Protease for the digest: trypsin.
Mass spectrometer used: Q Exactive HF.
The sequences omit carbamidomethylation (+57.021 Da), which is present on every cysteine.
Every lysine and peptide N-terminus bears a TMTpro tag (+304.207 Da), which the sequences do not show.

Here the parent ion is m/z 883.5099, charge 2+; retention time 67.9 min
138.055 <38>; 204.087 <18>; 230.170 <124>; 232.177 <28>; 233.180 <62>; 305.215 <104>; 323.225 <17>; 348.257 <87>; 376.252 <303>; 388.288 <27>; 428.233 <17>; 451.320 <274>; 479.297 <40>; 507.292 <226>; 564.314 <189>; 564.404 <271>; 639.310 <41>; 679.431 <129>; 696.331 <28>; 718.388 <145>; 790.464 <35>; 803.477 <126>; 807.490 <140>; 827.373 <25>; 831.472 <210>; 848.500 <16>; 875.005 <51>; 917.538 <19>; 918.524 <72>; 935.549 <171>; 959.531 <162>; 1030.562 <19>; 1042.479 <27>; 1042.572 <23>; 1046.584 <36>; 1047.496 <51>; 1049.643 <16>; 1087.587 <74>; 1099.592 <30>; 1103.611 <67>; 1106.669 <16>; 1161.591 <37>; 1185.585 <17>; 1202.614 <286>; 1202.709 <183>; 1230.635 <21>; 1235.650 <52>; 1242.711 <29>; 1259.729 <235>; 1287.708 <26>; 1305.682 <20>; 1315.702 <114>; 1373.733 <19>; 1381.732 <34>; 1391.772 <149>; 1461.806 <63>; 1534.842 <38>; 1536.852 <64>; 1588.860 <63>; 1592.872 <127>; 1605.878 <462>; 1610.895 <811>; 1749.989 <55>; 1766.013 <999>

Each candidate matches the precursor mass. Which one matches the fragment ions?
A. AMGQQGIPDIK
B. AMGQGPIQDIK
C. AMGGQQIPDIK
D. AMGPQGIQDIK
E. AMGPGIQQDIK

AMGPGIQQDIK (E).

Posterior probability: 99%
Ion assignments: y1 at 451.320 | y2 at 564.404 | y3 at 679.431 | y4 at 807.490 | y5 at 935.549 | y8 at 1202.709 | y9 at 1259.729 | b1 at 376.252 | b2 at 507.292 | b3 at 564.314 | b5 at 718.388 | b6 at 831.472 | b7 at 959.531 | b8 at 1087.587 | b9 at 1202.614 | b10 at 1315.702 | y4-NH3 at 790.464 | y5-H2O at 917.538 | y5-NH3 at 918.524 | y9-NH3 at 1242.711 | y10-NH3 at 1373.733 | b9-NH3 at 1185.585 | a1 at 348.257 | a2 at 479.297 | a6 at 803.477 | a10 at 1287.708 | precursor-NH3²⁺ at 875.005 | precursor at 1766.013 | internal PGIQQD at 639.310 | intact tag at 305.215